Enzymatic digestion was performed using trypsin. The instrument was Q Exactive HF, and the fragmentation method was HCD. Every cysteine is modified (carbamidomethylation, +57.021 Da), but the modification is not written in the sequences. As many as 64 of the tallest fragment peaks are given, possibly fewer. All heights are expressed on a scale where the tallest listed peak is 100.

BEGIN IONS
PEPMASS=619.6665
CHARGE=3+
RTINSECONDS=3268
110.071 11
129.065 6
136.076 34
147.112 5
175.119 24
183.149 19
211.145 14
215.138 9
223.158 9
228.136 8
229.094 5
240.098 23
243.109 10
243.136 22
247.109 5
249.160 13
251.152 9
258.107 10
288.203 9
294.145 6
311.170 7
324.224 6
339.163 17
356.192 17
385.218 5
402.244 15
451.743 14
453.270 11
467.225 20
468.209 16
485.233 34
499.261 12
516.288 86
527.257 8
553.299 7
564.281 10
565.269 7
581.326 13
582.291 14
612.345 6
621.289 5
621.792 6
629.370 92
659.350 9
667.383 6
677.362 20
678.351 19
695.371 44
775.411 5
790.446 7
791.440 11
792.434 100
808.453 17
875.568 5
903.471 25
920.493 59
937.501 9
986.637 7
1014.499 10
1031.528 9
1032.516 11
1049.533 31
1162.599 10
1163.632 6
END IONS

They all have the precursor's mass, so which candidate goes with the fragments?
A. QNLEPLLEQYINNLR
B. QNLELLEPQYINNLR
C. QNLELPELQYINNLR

The answer is A.

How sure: 99%
Fragment ions: 136.076 -> imm. Y, 175.119 -> y1, 183.149 -> int. PL-28, 211.145 -> int. PL, 229.094 -> int. NN, 240.098 -> int. EQ-18, 243.109 -> b2, 258.107 -> int. EQ, 288.203 -> y2, 339.163 -> b3-17, 356.192 -> b3, 385.218 -> y3-17, 402.244 -> y3, 453.270 -> int. LEPL, 467.225 -> b4-18, 468.209 -> b4-17, 485.233 -> b4, 499.261 -> y4-17, 516.288 -> y4, 564.281 -> b5-18, 581.326 -> int. PLLEQ, 582.291 -> b5, 612.345 -> y5-17, 629.370 -> y5, 677.362 -> b6-18, 678.351 -> b6-17, 695.371 -> b6, 775.411 -> y6-17, 790.446 -> b7-18, 792.434 -> y6, 808.453 -> b7, 903.471 -> y7-17, 920.493 -> y7, 937.501 -> b8, 1031.528 -> y8-18, 1032.516 -> y8-17, 1049.533 -> y8